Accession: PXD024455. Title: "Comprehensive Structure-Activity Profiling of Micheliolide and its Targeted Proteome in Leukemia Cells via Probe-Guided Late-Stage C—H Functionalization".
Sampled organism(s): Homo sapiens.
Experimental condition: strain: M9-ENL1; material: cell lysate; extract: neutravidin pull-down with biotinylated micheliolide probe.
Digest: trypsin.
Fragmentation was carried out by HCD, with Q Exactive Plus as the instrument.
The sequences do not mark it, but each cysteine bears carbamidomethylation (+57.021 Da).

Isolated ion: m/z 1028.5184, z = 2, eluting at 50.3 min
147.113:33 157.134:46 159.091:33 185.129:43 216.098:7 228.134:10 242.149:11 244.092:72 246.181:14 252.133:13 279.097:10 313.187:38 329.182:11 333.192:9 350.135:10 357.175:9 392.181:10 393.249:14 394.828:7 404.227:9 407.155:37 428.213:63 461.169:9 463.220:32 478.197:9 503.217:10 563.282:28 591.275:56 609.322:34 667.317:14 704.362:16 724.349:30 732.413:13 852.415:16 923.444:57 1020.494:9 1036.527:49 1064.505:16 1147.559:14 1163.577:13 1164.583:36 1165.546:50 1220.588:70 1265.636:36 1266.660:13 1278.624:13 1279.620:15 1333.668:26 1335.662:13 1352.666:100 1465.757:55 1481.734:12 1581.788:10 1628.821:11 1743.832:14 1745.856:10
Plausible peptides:
  AIQDYLSTQLAQDSEFVK (99%)
Mods: none | Molecular formula: C91H142N22O32 | Precursor error: +3.0 ppm | Explained intensity: 71% | Bond coverage: 15 of 17 | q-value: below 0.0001 | Taxon: Homo sapiens | Measured neutral mass: 2055.022 Da | Stretches of unproven order: A1-I2, S14-E15
Ions assigned: y1 147.113; a2 157.134; b2 185.129; QD-28 internal 216.098; IQ internal 242.149; QD internal 244.092; y2 246.181; DY internal 279.097; b3 313.187; IQD internal 357.175; DYL internal 392.181; y3 393.249; QDY internal 407.155; b4 428.213; SEFV internal 463.220; a5 563.282; b5 591.275; y5 609.322; b6 704.362; y6 724.349; y7 852.415; y8 923.444; b9 1020.494; y9 1036.527; y10-17 1147.559; y10 1164.583; y11 1265.636; y12 1352.666; y13 1465.757; y14 1628.821; y15 1743.832